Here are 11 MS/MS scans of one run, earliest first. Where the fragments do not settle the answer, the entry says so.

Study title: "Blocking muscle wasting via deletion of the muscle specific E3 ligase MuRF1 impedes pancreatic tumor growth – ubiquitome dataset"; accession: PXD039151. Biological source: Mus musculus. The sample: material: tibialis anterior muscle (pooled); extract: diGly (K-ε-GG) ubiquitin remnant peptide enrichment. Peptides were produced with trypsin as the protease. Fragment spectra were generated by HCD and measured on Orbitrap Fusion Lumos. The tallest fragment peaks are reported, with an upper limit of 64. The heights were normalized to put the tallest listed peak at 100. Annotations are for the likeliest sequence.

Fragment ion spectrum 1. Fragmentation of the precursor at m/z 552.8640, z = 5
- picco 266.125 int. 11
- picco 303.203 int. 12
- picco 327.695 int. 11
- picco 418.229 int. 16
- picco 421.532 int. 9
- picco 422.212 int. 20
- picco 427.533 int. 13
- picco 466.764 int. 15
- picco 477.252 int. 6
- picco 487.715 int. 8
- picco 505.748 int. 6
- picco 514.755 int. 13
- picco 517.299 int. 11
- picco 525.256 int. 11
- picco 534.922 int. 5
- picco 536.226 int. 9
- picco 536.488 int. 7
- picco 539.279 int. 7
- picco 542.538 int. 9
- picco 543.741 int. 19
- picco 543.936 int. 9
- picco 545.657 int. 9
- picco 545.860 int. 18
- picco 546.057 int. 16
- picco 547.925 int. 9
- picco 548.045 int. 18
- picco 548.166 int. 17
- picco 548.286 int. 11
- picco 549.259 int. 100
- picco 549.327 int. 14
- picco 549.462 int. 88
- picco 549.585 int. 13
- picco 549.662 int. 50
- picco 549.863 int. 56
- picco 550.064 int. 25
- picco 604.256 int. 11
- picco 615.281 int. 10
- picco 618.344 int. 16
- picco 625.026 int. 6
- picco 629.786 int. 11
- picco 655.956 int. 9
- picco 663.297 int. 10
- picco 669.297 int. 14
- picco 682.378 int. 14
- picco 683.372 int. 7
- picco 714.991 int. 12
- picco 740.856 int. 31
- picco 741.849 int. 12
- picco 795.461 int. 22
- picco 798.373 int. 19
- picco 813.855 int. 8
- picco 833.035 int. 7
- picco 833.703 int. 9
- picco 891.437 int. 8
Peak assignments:
y3 +GVK	303.203
y4 +D	418.229
y5 +V	517.299
y6 +T	618.344
y10^2	514.755
y12^3 +DH	427.533
y16^2	813.855
y18^3 +HW(ox)	655.956
b5	682.378
b6 +L	795.461
b7^2 +H	466.764
b12^2	740.856
b13^2 +D	798.373
b17^3	669.297
b18^3 +H	714.991
y10-H2O^2	505.748
parent-H2O^5	549.259
parent-NH3^5	549.462
parent-NH3^5 M+1	549.662
parent-NH3^5 M+2	549.863
parent-NH3^5 M+3	550.064
Leading candidate: LRQFHLHW(ox)GSSDDHGSEHTVDGVK, more likely than not, 70%

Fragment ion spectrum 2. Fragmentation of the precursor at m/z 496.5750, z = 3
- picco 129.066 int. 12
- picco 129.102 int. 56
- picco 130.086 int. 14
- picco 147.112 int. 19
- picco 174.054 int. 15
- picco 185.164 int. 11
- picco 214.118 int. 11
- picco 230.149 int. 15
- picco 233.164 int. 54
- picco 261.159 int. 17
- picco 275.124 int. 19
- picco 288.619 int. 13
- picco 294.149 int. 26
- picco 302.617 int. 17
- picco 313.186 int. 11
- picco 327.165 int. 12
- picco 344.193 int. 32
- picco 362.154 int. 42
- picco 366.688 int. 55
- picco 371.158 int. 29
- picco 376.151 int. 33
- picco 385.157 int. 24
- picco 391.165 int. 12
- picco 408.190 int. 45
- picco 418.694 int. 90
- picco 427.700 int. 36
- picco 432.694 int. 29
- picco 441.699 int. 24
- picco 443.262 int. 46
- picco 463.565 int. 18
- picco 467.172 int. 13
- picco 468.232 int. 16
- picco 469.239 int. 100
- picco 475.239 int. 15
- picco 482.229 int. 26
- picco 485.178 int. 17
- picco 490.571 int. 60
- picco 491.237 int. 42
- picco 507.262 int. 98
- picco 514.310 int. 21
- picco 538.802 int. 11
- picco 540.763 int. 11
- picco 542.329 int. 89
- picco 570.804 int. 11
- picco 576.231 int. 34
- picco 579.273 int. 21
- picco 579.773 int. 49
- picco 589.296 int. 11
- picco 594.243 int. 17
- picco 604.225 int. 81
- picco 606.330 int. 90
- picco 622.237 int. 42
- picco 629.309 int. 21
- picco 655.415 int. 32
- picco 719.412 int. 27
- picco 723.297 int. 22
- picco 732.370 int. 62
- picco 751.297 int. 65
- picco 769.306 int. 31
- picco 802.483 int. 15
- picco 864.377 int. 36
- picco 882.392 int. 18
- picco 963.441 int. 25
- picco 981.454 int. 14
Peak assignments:
y1 +K	147.112
y2 +M(ox)	294.149
y3 +N	408.190
y4 +V	507.262
y5 +V	606.330
y6 +L	719.412
y9^2 +HHF	570.804
b3 +EW(diox)H	485.178
b4 +H	622.237
b5 +F	769.306
b5^2	385.157
b6 +L	882.392
b6^2	441.699
b7 +V	981.454
b7^2	491.237
b8^2 +V	540.763
y1-H2O	129.102
y1-NH3	130.086
y2-CH4SO	230.149
y3-CH4SO	344.193
y3-NH3	391.165
y4-CH4SO	443.262
y5-CH4SO	542.329
y5-NH3	589.296
y6-CH4SO	655.415
y7-CH4SO	802.483
y9-CH4SO^2	538.802
b3-H2O	467.172
b4-H2O	604.225
b4-H2O^2	302.617
b5-H2O	751.297
b5-H2O^2	376.151
b6-H2O	864.377
b6-H2O^2	432.694
b7-H2O	963.441
b7-H2O^2	482.229
a4	594.243
parent-CH4SO^3	475.239
parent-H2O^3	490.571
int. VN	214.118
int. FL-CO	233.164
int. FL	261.159
int. HH	275.124
int. VVN	313.186
Leading candidate: EW(diox)HHFLVVNM(ox)K, highly likely, 90%
Modified residues: dioxidation on W2 and oxidation on M10
Formula: C68H98N18O18S

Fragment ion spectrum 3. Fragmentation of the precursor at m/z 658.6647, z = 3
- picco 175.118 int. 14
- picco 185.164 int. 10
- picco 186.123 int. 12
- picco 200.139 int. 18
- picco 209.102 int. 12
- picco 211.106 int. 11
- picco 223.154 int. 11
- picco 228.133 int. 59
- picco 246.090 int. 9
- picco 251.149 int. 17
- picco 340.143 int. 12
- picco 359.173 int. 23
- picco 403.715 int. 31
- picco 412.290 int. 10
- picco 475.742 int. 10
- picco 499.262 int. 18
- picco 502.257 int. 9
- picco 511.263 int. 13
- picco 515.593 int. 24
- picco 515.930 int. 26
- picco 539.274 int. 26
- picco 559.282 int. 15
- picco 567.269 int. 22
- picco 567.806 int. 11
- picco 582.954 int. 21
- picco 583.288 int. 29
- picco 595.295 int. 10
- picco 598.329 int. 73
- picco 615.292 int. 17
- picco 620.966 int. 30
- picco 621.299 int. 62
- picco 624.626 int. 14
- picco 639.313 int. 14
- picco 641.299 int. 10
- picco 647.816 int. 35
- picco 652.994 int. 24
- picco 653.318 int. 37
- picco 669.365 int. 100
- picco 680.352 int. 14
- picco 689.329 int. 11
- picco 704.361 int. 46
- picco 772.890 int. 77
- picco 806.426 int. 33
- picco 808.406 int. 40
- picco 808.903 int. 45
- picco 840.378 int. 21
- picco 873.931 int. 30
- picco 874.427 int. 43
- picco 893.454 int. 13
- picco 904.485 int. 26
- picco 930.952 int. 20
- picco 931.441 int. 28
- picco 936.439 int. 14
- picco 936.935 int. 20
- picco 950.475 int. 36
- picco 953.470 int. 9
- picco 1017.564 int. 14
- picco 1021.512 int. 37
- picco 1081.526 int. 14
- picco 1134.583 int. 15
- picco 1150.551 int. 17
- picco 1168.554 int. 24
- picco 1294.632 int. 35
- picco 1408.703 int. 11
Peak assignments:
y1 +R	175.118
y5	499.262
y6 +V	598.329
y7 +A	669.365
y8 +H	806.426
y8^2	403.715
y9 +S	893.454
y10 +G	950.475
y10^2	475.742
y11 +A	1021.512
y11^2	511.263
y12 +I	1134.583
y12^2	567.806
y13 +C(cam)	1294.632
y13^2	647.816
y14^2 +L	704.361
y15^2 +H	772.890
y16^2 +A	808.406
y17^2 +M	873.931
y17^3	582.954
y18^2 +N	930.952
y18^3	620.966
b2 +IN	228.133
b3 +M	359.173
b5 +AH	567.269
b6 +L	680.352
b7 +C(cam)	840.378
b8 +I	953.470
b10 +AG	1081.526
b11 +S	1168.554
b12^2 +H	653.318
y11-H2O^2	502.257
y12-NH3^2	559.282
y13-NH3^2	639.313
b2-NH3	211.106
b8-NH3	936.439
b11-H2O	1150.551
a2	200.139
a5	539.274
parent-NH3^3	652.994
int. AH	209.102
int. HL-CO	223.154
int. NM	246.090
int. HL	251.149
int. MAH	340.143
y17^3 M+1	583.288
y18^3 M+1	621.299
y16^2 M+1	808.903
y17^2 M+1	874.427
Leading candidate: INMAHLC(cam)IAGSHAVN(-nh3)GVAR, more likely than not, 70%

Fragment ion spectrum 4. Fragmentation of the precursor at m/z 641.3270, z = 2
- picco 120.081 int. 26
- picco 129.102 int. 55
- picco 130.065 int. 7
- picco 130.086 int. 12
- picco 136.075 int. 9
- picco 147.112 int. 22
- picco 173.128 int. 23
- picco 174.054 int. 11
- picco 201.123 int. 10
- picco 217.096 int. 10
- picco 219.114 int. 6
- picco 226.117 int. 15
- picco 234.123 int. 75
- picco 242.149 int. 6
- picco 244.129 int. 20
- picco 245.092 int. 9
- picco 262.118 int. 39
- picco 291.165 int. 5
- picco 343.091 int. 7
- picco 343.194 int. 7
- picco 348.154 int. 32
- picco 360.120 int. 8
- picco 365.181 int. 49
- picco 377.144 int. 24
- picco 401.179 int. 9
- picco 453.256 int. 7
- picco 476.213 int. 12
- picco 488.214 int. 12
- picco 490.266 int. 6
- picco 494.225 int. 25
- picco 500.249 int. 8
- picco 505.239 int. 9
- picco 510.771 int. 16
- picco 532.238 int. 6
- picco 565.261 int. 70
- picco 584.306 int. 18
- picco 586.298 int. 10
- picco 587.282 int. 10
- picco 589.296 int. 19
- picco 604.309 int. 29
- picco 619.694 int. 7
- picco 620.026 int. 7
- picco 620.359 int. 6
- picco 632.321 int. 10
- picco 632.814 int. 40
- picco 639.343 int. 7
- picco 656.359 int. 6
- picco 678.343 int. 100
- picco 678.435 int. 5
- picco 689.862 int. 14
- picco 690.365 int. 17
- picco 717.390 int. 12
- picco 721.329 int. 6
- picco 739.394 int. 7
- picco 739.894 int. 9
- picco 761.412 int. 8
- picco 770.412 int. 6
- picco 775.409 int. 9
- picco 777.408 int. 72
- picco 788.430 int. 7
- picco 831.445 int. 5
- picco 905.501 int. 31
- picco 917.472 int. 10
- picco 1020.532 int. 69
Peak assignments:
y1 +K	147.112
y2 +W(diox)	365.181
y3 +E	494.225
y4 +A	565.261
y5 +L	678.343
y6 +V	777.408
y7 +K	905.501
y7^2	453.256
y8 +D	1020.532
y8^2	510.771
y9^2 +F	584.306
b2 +NF	262.118
b3 +D	377.144
b4 +K	505.239
b5 +V	604.309
b6 +L	717.390
b7 +A	788.430
b8 +E	917.472
y1-H2O	129.102
y1-NH3	130.086
y2-NH3	348.154
y3-H2O	476.213
b2-NH3	245.092
b3-NH3	360.120
b4-NH3	488.214
b5-H2O	586.298
b5-NH3	587.282
b7-H2O	770.412
a2	234.123
parent-H2O^2	632.321
parent-NH3^2	632.814
int. DK	244.129
int. FDKV	490.266
int. LAEW(diox)	532.238
imm F	120.081
Leading candidate: NFDKVLAEW(diox)K, highly likely, 90%
Modified residues: dioxidation on W9
Formula: C59H88N14O18

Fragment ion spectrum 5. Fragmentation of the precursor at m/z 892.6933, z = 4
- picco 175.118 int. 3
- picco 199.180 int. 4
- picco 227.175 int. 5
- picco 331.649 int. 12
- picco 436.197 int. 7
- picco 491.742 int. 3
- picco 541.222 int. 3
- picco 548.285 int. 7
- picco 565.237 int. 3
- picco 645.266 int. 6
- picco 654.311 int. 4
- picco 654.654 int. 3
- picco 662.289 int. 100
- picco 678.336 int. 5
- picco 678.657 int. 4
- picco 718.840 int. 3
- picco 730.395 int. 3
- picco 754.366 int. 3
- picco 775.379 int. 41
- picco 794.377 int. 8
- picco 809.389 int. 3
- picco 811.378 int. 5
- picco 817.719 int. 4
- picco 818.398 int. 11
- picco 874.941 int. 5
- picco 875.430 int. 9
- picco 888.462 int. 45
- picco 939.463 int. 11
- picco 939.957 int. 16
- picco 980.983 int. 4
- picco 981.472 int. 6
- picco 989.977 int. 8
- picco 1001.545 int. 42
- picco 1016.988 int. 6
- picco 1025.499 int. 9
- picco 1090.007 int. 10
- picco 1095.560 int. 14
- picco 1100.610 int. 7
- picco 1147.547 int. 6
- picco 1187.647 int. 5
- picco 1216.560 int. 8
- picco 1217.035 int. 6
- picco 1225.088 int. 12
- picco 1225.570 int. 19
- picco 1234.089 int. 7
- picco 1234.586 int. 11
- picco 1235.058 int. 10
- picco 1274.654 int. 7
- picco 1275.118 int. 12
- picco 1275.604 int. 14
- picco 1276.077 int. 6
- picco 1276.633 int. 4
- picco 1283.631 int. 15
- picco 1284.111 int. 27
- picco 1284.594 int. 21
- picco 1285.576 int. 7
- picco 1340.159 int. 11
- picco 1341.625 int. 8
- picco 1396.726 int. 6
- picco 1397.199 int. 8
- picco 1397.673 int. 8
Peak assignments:
y1 +R	175.118
y3 +C(cam)T	436.197
y4 +E	565.237
y5 +P	662.289
y5^2	331.649
y6 +I	775.379
y7 +I	888.462
y8 +I	1001.545
y9 +V	1100.610
y10 +S	1187.647
y11 +S	1274.654
b7	730.395
b9^2 +HD	491.742
b10 +I	1095.560
b10^2	548.285
b13^2 +PED	718.840
b14^2 +A	754.366
b15^2 +Q	818.398
b16^2 +L	874.941
b17^2 +E	939.463
b18^2 +T	989.977
b19^2 +A	1025.499
b20^2 +E	1090.007
b23^2 +NSS	1234.089
b24^2 +V	1283.631
b25^2 +I	1340.159
y5-NH3	645.266
y24-H2O^2	1341.625
b15-H2O^2	809.389
b18-H2O^2	980.983
b18-NH3^2	981.472
b19-NH3^2	1016.988
b23-H2O^2	1225.088
b23-NH3^2	1225.570
b24-NH3^2	1275.118
int. II-CO	199.180
int. II	227.175
int. PEDAQ	541.222
int. PEDAQL	654.311
b17^2 M+1	939.957
b23^2 M+1	1234.586
Leading candidate: KAMKDGVHDIPEDAQLETAENSSVIIIPEC(cam)TR isolated at M+1, highly likely, 90%; or KAMKDGVHDIPEDAQLETAEN(deam)SSVIIIPEC(cam)TR, less likely, 5%
A deamidated peptide is hard to tell from a heavier isotope of the unmodified one.
Modified residues: carbamidomethylation on C30
Formula: C150H248N42O54S2

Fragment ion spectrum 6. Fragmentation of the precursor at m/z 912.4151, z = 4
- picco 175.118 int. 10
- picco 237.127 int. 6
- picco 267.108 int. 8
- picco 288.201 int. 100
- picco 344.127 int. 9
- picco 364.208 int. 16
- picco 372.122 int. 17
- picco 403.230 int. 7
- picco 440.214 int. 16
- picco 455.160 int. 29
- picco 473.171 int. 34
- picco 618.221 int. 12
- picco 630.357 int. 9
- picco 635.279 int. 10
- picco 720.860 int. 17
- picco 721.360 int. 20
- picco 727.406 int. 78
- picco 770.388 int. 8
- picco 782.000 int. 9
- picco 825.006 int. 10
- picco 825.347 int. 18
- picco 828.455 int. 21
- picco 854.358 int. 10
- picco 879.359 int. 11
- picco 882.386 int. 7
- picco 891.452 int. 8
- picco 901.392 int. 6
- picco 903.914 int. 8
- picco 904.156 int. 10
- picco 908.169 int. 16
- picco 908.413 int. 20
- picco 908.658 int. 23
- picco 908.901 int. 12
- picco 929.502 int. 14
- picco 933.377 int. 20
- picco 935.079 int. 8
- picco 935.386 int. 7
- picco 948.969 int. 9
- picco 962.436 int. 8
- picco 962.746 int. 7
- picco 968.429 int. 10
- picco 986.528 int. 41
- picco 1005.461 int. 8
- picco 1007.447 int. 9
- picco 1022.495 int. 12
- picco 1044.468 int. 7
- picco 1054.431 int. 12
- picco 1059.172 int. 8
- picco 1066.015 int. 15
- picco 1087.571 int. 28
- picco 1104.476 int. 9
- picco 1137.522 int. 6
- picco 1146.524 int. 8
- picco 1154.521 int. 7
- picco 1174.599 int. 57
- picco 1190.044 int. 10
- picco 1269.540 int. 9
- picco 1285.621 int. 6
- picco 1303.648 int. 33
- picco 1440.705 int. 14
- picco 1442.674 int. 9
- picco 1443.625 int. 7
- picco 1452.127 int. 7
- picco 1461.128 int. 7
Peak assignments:
y1 +R	175.118
y2 +I	288.201
y3 +D	403.230
y5 +NI	630.357
y6 +P	727.406
y6^2	364.208
y7 +T	828.455
y8 +T	929.502
y9 +G	986.528
y10 +T	1087.571
y11 +S	1174.599
y12 +E	1303.648
y13 +H	1440.705
y13^2	720.860
y14^2 +V	770.388
y16^2 +LE	891.452
y17^2 +D	948.969
y18^2 +F	1022.495
y19^2 +S	1066.015
b3 +C(pyrocam)EV	372.122
b4 +T	473.171
b7 +YKD	879.359
b8 +K	1007.447
b9 +F	1154.521
b10 +D	1269.540
b10^2	635.279
b15^2	933.377
b17^2 +LE	1054.431
b19^3 +VH	782.000
b20^3 +E	825.006
y12-H2O	1285.621
y20-NH3^2	1137.522
b4-H2O	455.160
b5-H2O	618.221
a3	344.127
parent-NH3^4	908.169
int. HE	267.108
int. PNID	440.214
y13^2 M+1	721.360
b20^3 M+1	825.347
parent-NH3^4 M+1	908.413
parent-NH3^4 M+2	908.658
parent-NH3^4 M+3	908.901
Leading candidate: C(pyrocam)EVTYKDKFDSC(cam)SFDLEVHESTGTTPNIDIR, more likely than not, 70%

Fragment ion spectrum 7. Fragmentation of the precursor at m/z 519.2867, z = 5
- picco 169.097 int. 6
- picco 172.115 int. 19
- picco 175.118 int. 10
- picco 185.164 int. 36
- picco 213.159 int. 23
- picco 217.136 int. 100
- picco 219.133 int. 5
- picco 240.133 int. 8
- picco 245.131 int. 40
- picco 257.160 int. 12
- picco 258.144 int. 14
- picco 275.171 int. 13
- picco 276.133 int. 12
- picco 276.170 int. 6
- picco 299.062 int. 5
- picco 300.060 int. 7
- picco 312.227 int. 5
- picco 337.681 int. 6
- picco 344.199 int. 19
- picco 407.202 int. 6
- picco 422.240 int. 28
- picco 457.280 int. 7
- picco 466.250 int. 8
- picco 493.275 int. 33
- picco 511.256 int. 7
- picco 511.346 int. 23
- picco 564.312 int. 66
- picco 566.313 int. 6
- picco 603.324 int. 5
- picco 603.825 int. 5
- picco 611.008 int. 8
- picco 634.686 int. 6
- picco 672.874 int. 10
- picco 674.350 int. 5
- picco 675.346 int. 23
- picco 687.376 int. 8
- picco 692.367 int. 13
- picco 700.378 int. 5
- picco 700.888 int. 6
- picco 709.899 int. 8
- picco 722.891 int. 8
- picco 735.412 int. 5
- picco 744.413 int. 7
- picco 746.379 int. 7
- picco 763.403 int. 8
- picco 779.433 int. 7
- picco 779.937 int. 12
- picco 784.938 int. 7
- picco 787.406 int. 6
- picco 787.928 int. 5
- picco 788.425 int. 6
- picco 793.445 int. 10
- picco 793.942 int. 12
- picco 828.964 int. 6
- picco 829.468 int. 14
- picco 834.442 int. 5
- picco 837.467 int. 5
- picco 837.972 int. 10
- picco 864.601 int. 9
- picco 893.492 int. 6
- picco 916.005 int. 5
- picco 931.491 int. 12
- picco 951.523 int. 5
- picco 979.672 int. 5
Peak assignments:
y2 +QK	275.171
y3 +F	422.240
y4 +A	493.275
y5 +A	564.312
y6 +Q	692.367
y7 +A	763.403
y8 +A	834.442
y9 +P	931.491
y9^2	466.250
b2 +MI	245.131
b3 +V	344.199
b4 +I	457.280
y2-H2O	257.160
y2-NH3	258.144
y6-NH3	675.346
y7-NH3	746.379
y15-H2O^2	787.928
a2	217.136
int. PA	169.097
int. IV-CO	185.164
int. IV	213.159
int. PAA	240.133
int. FQ	276.133
int. VIV	312.227
y15-H2O^2 M+1	788.425
Leading candidate: MIVIVLGHHLGKDFTPAAQAAFQK, highly likely, 90%
Modified residues: none
Formula: C120H190N32O30S

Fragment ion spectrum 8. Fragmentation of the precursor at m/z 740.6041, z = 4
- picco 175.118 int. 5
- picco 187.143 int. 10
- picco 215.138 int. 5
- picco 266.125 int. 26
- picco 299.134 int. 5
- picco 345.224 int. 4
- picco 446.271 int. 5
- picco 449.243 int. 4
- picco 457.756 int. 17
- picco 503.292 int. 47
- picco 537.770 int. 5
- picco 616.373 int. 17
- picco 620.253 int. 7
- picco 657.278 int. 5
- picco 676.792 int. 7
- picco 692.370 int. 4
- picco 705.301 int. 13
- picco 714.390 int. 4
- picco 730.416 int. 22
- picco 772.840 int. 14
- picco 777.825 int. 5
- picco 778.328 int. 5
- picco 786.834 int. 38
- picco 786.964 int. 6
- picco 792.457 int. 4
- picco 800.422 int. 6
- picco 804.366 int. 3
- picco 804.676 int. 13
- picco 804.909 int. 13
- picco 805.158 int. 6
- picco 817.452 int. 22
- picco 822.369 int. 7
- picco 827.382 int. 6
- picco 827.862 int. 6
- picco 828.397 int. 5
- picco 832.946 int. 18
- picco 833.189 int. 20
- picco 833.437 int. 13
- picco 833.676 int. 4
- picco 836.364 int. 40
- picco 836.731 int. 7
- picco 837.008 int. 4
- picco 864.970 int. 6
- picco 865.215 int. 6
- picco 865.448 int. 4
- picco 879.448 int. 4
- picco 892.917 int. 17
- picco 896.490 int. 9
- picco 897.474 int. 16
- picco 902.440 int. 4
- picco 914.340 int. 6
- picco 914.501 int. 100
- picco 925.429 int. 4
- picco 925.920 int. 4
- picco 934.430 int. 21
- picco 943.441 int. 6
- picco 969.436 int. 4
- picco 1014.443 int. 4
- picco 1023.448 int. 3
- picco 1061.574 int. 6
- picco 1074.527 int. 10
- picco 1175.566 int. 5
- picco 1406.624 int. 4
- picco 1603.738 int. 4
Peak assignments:
y1 +R	175.118
y3 +GL	345.224
y4 +T	446.271
y5 +G	503.292
y6 +L	616.373
y7 +N	730.416
y8 +S	817.452
y9 +P	914.501
y9^2	457.756
y10 +C(cam)	1074.527
y10^2	537.770
y11 +T	1175.566
b3 +AGH	266.125
b6 +PFM(ox)	657.278
b10^2	620.253
b11^2 +L	676.792
b12^2 +G	705.301
b13^2 +Y	786.834
b14^2 +V	836.364
b15^2 +L	892.917
b16^2 +T	943.441
b17^2 +C(cam)	1023.448
y8-NH3	800.422
y9-H2O	896.490
y9-NH3	897.474
y9-NH3^2	449.243
b13-H2O^2	777.825
b13-NH3^2	778.328
b14-NH3^2	827.862
b16-H2O^2	934.430
b17-H2O^2	1014.443
int. LT-CO	187.143
int. LT	215.138
int. PSN	299.134
Leading candidate: AGHPFM(ox)W(ox)NEHLGYVLTC(cam)PSNLGTGLR, about even, 50%; or AGHP(ox)FMW(ox)NEHLGYVLTC(cam)PSNLGTGLR, less likely, 10%; or AGHPFM(ox)WNEH(ox)LGYVLTC(cam)PSNLGTGLR, less likely, 10%
Positional isomers that this scan does not fully resolve.

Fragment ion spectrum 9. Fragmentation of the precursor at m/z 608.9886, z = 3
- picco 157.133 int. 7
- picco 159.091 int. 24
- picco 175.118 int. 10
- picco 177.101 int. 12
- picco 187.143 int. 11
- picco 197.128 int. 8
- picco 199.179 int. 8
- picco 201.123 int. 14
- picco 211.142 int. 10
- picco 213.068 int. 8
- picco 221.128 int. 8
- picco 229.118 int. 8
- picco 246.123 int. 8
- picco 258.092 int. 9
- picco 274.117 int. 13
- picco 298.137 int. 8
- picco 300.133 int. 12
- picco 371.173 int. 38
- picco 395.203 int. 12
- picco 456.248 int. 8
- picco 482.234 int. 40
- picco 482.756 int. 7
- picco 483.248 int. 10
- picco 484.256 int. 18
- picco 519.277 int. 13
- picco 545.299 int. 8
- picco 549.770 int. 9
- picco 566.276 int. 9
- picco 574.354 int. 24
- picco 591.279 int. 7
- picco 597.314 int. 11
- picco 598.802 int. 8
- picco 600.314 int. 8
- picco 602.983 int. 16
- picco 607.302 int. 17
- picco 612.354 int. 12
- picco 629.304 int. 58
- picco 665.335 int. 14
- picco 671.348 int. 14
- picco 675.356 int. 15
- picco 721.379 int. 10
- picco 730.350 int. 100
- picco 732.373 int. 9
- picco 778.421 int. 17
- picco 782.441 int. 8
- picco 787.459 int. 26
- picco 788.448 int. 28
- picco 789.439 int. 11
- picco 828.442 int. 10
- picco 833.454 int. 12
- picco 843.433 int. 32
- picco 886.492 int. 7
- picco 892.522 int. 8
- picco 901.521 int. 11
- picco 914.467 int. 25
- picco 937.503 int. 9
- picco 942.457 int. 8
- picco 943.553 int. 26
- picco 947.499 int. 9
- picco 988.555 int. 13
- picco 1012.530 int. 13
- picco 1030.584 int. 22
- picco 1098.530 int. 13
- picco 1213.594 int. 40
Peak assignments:
y1 +R	175.118
y3 +YG	395.203
y4 +S	482.234
y5 +F	629.304
y6 +T	730.350
y7 +L	843.433
y8 +A	914.467
y10 +P(ox)W	1213.594
y10^2	607.302
y11^2 +K	671.348
b2 +C(cam)P	258.092
b3 +L	371.173
b4 +L	484.256
b5 +K	612.354
b7^2 +P(ox)W	456.248
b8-H2O^2	482.756
b8-NH3^2	483.248
parent-H2O^3	602.983
int. PL	211.142
int. P(ox)W	300.133
int. P(ox)WALTF	732.373
imm W	159.091
Leading candidate: C(cam)PLLKP(ox)WALTFSYGR, about even, 45%; or C(cam)PLLKPW(ox)ALTFSYGR, less likely, 30%
Positional isomers that this scan does not fully resolve.

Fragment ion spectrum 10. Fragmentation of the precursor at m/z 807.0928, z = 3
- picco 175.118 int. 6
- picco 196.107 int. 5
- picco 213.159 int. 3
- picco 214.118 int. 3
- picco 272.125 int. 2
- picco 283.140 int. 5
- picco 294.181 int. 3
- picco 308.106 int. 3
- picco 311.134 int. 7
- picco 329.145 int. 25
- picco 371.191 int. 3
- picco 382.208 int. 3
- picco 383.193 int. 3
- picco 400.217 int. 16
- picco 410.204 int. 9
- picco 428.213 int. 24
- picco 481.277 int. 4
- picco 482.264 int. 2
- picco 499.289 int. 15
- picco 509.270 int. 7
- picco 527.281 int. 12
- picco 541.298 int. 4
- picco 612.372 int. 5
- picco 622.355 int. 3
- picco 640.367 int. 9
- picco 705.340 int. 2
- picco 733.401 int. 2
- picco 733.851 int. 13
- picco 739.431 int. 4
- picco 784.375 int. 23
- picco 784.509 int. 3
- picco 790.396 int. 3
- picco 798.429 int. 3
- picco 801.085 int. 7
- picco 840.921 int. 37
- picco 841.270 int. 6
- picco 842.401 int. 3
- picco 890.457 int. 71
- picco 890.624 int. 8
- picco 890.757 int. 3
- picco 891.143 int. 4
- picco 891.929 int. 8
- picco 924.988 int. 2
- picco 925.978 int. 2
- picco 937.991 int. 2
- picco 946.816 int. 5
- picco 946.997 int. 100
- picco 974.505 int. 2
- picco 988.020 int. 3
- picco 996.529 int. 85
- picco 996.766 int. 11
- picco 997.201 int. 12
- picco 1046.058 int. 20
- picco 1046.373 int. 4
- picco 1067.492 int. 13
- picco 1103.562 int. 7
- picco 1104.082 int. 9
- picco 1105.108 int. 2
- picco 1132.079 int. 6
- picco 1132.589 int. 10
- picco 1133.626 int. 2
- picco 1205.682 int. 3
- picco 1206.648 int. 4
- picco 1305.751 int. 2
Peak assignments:
y1 +R	175.118
y10	1067.492
y12^2 +WR	705.340
y13^2 +G	733.851
y14^2 +T	784.375
y15^2 +L	840.921
y16^2 +V	890.457
y17^2 +I	946.997
y18^2 +V	996.529
y19^2 +V	1046.058
y20^2 +D	1103.562
y21^2 +G	1132.079
b2 +K(fo)G	214.118
b3 +D	329.145
b4 +V	428.213
b5 +V	527.281
b6 +I	640.367
b7 +V	739.431
y17-H2O^2	937.991
y18-NH3^2	988.020
b2-H2O	196.107
b3-H2O	311.134
b4-H2O	410.204
b5-H2O	509.270
b6-H2O	622.355
a4	400.217
a5	499.289
a6	612.372
parent-H2O^3	801.085
int. VI	213.159
int. GDV	272.125
int. GDVV	371.191
y21^2 M+1	1132.589
Leading candidate: K(fo)GDVVIVLTGWRPGSGFTNTMR, highly likely, 85%
Modified residues: formylation on K1
Formula: C107H171N31O31S

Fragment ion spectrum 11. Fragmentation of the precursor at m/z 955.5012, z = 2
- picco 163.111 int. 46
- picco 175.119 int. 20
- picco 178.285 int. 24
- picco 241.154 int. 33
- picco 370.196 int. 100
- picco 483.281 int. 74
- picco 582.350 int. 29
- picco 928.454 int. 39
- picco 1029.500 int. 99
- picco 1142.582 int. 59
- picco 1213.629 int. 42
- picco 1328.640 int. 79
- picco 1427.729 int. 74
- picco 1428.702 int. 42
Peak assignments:
y1 +R	175.119
y8	928.454
y9 +T	1029.500
y10 +I	1142.582
y11 +A	1213.629
y12 +D	1328.640
y13 +V	1427.729
b2 +(fo)-IV	241.154
b3 +E	370.196
b4 +I	483.281
b5 +V	582.350
Leading candidate: (fo)-IVEIVDAITTTAQSHQR, highly likely, 85%
Modified residues: formylation on the N-terminus
Formula: C81H136N24O29